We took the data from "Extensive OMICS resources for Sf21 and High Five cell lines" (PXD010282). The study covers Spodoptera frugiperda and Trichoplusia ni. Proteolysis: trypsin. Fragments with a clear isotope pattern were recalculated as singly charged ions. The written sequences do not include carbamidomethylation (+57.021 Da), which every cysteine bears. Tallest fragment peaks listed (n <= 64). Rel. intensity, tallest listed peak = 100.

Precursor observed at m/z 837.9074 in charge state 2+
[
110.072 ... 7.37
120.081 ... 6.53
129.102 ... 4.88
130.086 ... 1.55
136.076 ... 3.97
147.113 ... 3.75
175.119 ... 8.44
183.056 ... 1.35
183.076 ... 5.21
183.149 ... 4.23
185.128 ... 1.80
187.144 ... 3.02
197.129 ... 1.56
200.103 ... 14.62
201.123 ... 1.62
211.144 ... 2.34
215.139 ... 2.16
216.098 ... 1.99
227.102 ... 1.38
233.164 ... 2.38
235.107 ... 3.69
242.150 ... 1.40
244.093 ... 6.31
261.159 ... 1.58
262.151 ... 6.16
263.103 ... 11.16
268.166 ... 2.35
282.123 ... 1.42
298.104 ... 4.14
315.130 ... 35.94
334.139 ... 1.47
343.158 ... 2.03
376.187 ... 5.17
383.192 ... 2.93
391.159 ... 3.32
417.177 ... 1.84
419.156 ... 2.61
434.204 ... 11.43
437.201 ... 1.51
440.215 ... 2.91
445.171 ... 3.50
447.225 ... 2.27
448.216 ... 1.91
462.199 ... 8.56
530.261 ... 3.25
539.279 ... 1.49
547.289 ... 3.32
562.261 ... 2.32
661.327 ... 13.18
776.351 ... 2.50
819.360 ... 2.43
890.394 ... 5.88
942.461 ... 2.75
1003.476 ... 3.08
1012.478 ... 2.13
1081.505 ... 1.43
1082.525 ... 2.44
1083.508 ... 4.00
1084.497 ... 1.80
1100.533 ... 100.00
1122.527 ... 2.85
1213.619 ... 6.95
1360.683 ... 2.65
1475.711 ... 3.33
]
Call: AQDFIPINDVNGESR (prob. 0.99)
Modified residues: none
Formula: C71H111N21O26
Bond coverage: 12 of 14
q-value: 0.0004
Observed mass: 1673.800 Da
Order not shown by the fragments: A1-Q2, G12-E13
Ion assignments:
Imm-F	120.081
y(1)	175.119
b(2)-NH3	183.076
internal IP-CO	183.149
b(2)	200.103
internal IP	211.144
internal QD-CO	216.098
internal FI-CO	233.164
internal DF-CO	235.107
internal QD	244.093
internal FI	261.159
y(2)	262.151
internal DF	263.103
b(3)-NH3	298.104
b(3)	315.130
internal DFI	376.187
internal QDF	391.159
a(4)	434.204
internal PIND	440.215
b(4)-NH3	445.171
y(4)	448.216
b(4)	462.199
internal PINDV	539.279
y(5)	562.261
y(6)	661.327
y(7)	776.351
y(8)	890.394
y(9)	1003.476
y(10)-H2O	1082.525
y(10)-NH3	1083.508
y(10)	1100.533
y(11)	1213.619
y(12)	1360.683
y(13)	1475.711